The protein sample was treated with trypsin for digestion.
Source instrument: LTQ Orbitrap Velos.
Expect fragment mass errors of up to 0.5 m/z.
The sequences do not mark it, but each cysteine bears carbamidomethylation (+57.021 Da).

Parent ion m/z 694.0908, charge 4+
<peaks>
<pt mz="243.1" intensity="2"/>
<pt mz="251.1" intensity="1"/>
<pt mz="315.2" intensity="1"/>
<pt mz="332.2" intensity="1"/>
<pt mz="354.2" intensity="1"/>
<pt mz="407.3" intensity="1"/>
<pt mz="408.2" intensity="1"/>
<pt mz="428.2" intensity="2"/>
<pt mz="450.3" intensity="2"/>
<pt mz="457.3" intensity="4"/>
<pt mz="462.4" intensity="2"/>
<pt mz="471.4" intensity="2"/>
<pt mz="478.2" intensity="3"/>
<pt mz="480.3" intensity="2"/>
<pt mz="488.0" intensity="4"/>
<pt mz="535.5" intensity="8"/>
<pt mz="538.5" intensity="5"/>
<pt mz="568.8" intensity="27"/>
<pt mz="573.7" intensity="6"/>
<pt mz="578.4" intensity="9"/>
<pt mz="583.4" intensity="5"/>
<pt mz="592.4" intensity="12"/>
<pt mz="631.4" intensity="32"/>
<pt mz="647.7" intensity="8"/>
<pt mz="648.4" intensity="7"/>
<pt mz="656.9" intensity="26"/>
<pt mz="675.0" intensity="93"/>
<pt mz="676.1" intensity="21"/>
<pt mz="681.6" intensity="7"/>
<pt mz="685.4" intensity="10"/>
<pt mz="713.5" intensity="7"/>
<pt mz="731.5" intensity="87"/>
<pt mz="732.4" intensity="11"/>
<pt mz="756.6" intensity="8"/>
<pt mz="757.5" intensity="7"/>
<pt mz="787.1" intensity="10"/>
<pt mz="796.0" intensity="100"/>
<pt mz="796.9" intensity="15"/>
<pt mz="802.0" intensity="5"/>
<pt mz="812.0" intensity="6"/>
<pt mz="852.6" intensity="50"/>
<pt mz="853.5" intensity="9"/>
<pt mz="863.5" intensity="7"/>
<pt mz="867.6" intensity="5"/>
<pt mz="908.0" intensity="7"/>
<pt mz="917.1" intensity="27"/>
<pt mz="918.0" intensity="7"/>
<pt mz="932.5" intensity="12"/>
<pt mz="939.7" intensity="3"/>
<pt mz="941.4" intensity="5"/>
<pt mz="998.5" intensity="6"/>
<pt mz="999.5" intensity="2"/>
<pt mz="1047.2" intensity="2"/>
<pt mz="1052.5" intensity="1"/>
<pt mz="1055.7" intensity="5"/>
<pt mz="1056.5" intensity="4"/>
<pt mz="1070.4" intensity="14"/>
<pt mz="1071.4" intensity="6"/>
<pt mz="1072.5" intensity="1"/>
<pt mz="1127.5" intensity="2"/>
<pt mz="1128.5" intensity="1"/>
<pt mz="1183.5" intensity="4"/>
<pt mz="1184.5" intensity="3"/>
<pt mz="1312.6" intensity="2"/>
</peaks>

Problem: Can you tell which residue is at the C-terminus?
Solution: The residue is lysine (K).

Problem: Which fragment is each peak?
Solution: 796.0 = y14++, 675.0 = y12++, 731.5 = y13++, 852.6 = y15++, 631.4 = y5, 568.8 = y15+++, 917.1 = y16++, 656.9 = b11++, 1070.4 = b9, 592.4 = b10++, 787.1 = y14-H2O++, 535.5 = b5, 713.5 = b12++, 908.0 = y16-H2O++, 1071.4 = b9 13C, 538.5 = y9++, 941.4 = b8, 1183.5 = b10, 1184.5 = b10 13C, 471.4 = b8++

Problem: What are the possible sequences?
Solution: GKVSYQDYEIEISDASEVEKEINK
P(correct): 0.99

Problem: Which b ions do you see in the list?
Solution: b5, b8, b9, b10, b11 and b12.

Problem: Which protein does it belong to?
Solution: Interferon-induced GTP-binding protein Mx1 (MX1, P20591), residues 122 to 145.